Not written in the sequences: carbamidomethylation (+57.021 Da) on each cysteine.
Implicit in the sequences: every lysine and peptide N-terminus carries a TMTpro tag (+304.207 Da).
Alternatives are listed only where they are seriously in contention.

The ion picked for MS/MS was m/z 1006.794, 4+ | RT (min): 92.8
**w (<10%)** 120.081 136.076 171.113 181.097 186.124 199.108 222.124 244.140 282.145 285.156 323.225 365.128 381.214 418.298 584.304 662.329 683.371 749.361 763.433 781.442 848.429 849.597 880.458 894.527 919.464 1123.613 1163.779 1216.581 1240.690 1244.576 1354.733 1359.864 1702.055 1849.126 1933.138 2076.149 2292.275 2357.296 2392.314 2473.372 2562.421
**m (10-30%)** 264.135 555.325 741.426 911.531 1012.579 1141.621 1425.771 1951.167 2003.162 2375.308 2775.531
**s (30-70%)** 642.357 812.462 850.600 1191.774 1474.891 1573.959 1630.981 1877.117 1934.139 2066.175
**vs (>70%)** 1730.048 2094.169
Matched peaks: 662.329 is y5, 749.361 is y6 +S, 848.429 is y7 +V, 919.464 is y8 +A, 418.298 is b1 +L, 850.600 is b2 +K, 1191.774 is b5 +PPF, 1359.864 is b7 +PA, 1474.891 is b8 +D, 1573.959 is b9 +V, 1630.981 is b10 +G, 1730.048 is b11 +V, 1877.117 is b12 +F, 1934.139 is b13 +G, 2094.169 is b14 +C, 2292.275 is b16 +PT, 2076.149 is b14-H2O, 2375.308 is b17-H2O, 1163.779 is a5, 1702.055 is a11, 1849.126 is a12, 2066.175 is a14, 171.113 is int VA, 181.097 is int PT-H2O, 199.108 is int PT, 285.156 is int VAN, 365.128 is int FGC, 584.304 is int PTTVAN, 120.081 is immonium F
Leading candidate: LKPPFPADVGVFGCPTTVANVETVAVSP[Oxidation]TICR
Confidence in the match: 0.70
Lower-ranked matches: none
Measured neutral mass: 4023.147 Da

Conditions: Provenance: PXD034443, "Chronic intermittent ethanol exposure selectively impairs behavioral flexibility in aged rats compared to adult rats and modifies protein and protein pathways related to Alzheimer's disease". Organism(s): Rattus norvegicus. Sample conditions: material: hippocampus; time: aged (70 weeks old at start); tmt mix: ethanol gavage and water gavage rats; fraction: 5. For digestion, trypsin was used. Acquired on Q Exactive HF.